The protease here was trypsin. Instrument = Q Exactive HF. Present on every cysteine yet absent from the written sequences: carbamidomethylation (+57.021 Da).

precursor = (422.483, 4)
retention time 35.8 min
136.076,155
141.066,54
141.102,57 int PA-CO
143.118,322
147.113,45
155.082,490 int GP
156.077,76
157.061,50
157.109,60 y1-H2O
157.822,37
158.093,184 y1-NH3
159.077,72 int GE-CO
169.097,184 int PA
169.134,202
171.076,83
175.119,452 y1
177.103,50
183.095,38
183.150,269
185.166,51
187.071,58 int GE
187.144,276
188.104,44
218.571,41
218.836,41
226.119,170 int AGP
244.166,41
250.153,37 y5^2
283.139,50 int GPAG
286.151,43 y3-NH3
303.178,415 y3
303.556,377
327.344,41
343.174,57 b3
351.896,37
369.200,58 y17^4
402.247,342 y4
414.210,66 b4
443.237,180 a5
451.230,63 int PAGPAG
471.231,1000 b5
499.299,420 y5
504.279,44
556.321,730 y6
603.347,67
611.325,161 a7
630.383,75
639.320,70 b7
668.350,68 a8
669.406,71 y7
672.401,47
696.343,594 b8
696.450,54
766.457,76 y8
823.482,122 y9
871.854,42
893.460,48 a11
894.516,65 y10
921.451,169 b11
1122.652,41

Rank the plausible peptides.
RGEAGPAGPAGPIGPVGAR
Certainty: very strong